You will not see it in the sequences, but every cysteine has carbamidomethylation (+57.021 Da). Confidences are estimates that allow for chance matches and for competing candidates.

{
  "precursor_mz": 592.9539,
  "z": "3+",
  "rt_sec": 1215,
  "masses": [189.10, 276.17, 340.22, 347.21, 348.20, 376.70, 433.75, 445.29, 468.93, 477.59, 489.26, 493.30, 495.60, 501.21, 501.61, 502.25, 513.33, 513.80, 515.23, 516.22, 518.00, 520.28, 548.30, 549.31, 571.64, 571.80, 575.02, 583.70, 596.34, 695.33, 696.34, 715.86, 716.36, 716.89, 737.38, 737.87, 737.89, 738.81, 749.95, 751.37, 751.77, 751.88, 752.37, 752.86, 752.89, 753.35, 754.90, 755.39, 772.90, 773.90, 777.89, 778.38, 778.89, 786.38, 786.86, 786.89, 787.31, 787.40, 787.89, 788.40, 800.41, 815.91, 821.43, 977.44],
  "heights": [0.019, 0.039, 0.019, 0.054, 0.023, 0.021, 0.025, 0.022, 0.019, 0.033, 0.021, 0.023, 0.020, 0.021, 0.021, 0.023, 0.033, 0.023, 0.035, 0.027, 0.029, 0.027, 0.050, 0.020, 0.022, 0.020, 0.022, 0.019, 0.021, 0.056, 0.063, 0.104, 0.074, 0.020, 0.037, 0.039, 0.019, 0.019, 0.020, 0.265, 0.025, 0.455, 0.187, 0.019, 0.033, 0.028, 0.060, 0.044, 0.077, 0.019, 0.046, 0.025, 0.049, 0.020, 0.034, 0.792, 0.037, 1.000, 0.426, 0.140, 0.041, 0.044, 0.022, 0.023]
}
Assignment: HAPLEM[Oxidation]GPQPRAEAAW
Probability correct: 90%
PTMs: oxidation on M6; Monoisotopic mass: 1775.8413 Da; Error: -0.8 ppm; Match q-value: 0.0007; Species: Homo sapiens; Order taken from the database: H1-E5, P8-Q9, P10-E13
Peak identities:
276.17 → y2
347.21 → y3
800.41 → y7
513.33 → y9^2+
548.30 → b5
695.33 → b6
376.70 → b7^2+
977.44 → b9
489.26 → b9^2+
715.86 → b13^2+
751.37 → b14^2+
786.89 → b15^2+
549.31 → b5 13C

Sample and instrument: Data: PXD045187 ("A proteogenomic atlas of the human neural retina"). The specimen is from Homo sapiens. Sample details: material: neural retina; clinical group: healthy (no visual impairment). Enzyme: chymotrypsin. The spectra were recorded on timsTOF Pro 2. Expect fragment mass errors of up to 0.5 m/z.